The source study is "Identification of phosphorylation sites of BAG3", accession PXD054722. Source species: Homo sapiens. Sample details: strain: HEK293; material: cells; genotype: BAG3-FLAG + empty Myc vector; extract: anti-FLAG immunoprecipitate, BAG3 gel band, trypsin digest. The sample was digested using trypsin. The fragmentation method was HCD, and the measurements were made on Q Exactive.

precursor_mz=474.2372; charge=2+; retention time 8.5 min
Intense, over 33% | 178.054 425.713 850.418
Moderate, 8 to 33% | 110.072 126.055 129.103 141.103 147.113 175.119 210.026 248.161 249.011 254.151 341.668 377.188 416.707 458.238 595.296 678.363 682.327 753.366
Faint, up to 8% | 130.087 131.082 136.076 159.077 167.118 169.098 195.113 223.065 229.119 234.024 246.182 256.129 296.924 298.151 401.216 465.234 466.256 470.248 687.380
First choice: PPASHGPER
Match confidence: 99%
Could also be: nothing close
Mods: none; Formula: C40H62N14O13; Theoretical neutral mass: 946.4621 Da; Matched intensity: 61%; Cleavages seen: 7 of 8; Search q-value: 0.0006; Observed mass: 946.460 Da; Order taken from the database: P7-E8
Interpreted peaks: imm. H (110.072), int AS-CO (131.082), int PA-CO (141.103), int AS (159.077), a2 (167.118), int PA (169.098), y1 (175.119), b2 (195.113), int PAS (256.129), y5(2+) (298.151), y6(2+) (341.668), y7(2+) (377.188), y3 (401.216), y8-H2O(2+) (416.707), y8(2+) (425.713), y4 (458.238), prec-H2O(2+) (465.234), y5 (595.296), y6 (682.327), y7 (753.366), y8 (850.418)